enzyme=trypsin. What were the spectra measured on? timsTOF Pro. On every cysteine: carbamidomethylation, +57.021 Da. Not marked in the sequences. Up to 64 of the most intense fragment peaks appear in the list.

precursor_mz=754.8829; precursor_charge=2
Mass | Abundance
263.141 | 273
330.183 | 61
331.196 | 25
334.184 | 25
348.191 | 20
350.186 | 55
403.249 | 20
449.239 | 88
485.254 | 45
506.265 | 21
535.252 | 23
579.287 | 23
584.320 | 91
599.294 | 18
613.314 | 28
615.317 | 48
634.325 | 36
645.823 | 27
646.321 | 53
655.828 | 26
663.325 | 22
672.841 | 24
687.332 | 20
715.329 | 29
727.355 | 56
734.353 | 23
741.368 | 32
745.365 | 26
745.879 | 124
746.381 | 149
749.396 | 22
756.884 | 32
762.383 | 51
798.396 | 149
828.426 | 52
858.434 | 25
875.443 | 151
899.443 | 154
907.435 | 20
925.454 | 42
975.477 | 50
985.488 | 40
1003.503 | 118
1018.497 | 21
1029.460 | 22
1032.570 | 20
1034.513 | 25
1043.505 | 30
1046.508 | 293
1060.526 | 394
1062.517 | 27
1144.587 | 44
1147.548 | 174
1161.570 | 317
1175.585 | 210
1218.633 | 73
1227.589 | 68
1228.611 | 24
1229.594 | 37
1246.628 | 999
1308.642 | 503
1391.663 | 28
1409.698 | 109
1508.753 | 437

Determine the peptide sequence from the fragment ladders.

Neutral mass 1507.751 Da (precursor m/z 754.8829, 2+).

The y series goes from the C-terminus, and its starting value is water plus a proton (19.018):
y2 263.141: +244.123 = a gap, perhaps F + P, or L/I + M
y 584.320: +321.179 = an unread stretch
y 875.443: +291.123 = a gap, perhaps Q + Y
y 1003.503: +128.060 = Q
y 1060.526: +57.023 = G
y 1161.570: +101.044 = T
y 1308.642: +147.072 = F
y 1409.698: +101.056 = T
From: last y ion; to: whole peptide (MH+); difference: 99.06 = V

b fragments, read from the N-terminus, starting with one proton (1.007):
b 348.191: +347.184 = an unread stretch
b 449.239: +101.048 = T
b 506.265: +57.026 = G
b 634.325: +128.060 = Q
b 762.383: +128.058 = Q
b 925.454: +163.071 = Y
b 1062.517: +137.063 = H
b 1175.585: +113.068 = L/I
b 1246.628: +71.043 = A
Mass difference, last b ion to MH+ minus H2O: 244.12 = a gap, perhaps F + P, or L/I + M

Together the steps give VTFTGQQYHLA<gap 244.123>, with each open stretch written as its mass. L is written for L/I.

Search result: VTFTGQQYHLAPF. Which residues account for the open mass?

244.123 Da is PF, whose residues add up to 244.121.
Whole peptide: calculated 1507.746 Da, measured 1507.751.

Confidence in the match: high
Ions assigned: 263.141 (y2+); 330.183 (b3-H2O+); 348.191 (b3+); 449.239 (b4+); 485.254 (int YHLA); 506.265 (b5+); 579.287 (b10-H2O++); 584.320 (y5+); 634.325 (b6+); 645.823 (y11-H2O++); 646.321 (y11-NH3++); 663.325 (b12-H2O++); 745.365 (b7-NH3+); 745.879 (precursor-H2O++); 746.381 (precursor-NH3++); 762.383 (b7+); 875.443 (y7+); 907.435 (b8-H2O+); 925.454 (b8+); 1003.503 (y8+); 1034.513 (a9+); 1043.505 (y9-NH3+); 1060.526 (y9+); 1062.517 (b9+); 1161.570 (y10+); 1175.585 (b10+); 1218.633 (a11+); 1228.611 (b11-H2O+); 1229.594 (b11-NH3+); 1246.628 (b11+); 1308.642 (y11+); 1391.663 (y12-H2O+); 1409.698 (y12+); 1508.753 (precursor+)